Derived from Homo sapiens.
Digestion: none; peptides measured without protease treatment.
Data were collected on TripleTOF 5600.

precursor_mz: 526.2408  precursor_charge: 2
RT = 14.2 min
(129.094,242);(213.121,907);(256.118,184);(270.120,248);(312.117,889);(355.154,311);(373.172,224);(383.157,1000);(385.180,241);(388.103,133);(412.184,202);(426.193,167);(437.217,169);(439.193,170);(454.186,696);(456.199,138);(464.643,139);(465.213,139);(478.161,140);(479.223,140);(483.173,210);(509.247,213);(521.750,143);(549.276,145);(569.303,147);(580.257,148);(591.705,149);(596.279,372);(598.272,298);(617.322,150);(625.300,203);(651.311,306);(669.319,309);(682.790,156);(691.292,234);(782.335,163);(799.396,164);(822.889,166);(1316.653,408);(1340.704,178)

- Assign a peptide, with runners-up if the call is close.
  (pyro)-QEAAAAAADGPP [very strong]

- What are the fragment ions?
    213.121 y(2)
  312.117 b(3)
  355.154 a(4)
  383.157 b(4)
  385.180 y(4)
  426.193 a(5)
  454.186 b(5)
  456.199 y(5)
  509.247 y(6)-H2O
  580.257 y(7)-H2O
  596.279 b(7)
  598.272 y(7)
  651.311 y(8)-H2O
  669.319 y(8)
  782.335 b(9)

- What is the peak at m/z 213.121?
  You are looking at y(2) at m/z 213.121, which corresponds to the last 2 residues (PP), charge 1+.

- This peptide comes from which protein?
  Thioredoxin domain-containing protein 5 (TXNDC5, Q8NBS9), residues 39 to 50.